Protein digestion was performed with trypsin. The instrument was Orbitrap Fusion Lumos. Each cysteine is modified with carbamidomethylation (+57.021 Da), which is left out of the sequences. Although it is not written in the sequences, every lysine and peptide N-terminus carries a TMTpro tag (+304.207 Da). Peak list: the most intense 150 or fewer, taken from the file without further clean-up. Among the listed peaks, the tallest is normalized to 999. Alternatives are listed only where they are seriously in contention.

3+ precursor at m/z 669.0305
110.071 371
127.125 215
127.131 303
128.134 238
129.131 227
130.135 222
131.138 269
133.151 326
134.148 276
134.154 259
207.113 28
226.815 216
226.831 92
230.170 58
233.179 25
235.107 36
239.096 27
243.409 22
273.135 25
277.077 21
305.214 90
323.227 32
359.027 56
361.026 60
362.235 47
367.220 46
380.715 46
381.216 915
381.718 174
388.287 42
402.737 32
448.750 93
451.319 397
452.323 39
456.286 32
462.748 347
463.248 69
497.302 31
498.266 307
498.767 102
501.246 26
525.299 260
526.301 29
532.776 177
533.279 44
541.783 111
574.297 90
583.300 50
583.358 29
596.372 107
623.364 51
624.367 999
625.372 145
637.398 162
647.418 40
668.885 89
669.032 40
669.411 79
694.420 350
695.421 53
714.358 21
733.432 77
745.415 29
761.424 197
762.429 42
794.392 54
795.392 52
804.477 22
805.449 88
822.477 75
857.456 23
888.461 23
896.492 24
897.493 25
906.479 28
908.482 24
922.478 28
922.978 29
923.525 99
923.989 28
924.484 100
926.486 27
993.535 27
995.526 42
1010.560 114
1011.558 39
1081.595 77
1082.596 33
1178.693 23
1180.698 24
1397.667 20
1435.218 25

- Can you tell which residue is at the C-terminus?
  Residue: lysine (K).

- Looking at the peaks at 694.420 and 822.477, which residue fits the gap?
  The gap comes to 128.057. The residue that fits is glutamine (Q), residue mass 128.059.

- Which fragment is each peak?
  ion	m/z
y1	451.32
y2	637.40
y3	694.42
y4	822.48
y5	923.53
y6	1010.56
y7	1081.60
b1	362.24
b2	525.30
b3	624.37
b4	761.42
b4(2+)	381.22
b5	924.48
b5(2+)	462.75
b6	995.53
b6(2+)	498.27
b7(2+)	541.78
y4-NH3	805.45
y6-NH3	993.54
b5-H2O	906.48
b7-H2O(2+)	532.78
b8-H2O(2+)	583.30
a2	497.30
a3	596.37
a4	733.43
a5	896.49
prec(3+)	669.03
int YA-CO	207.11
int YA	235.11
immonium H	110.07
tag ion	305.21
tag reporter	127.13
tag reporter	127.13
tag reporter	128.13
tag reporter	129.13
tag reporter	130.14
tag reporter	131.14
tag reporter	133.15
tag reporter	134.15
tag reporter	134.15
b4(2+) iso1	381.72
y1 iso1	452.32
b5(2+) iso1	463.25
b6(2+) iso1	498.77
b2 iso1	526.30
b7-H2O(2+) iso1	533.28
b3 iso1	625.37
y3 iso1	695.42
b4 iso1	762.43
a5 iso1	897.49
y6 iso1	1011.56
y7 iso1	1082.60

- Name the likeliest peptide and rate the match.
  1. GYVHYASTQGWK | secure, 99%

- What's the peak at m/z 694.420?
  Ion: y3. m/z: 694.420. Corresponds to the last 3 residues (GWK), charge 1+.

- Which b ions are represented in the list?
  b1, b2, b3, b4, b5, b6 and b7.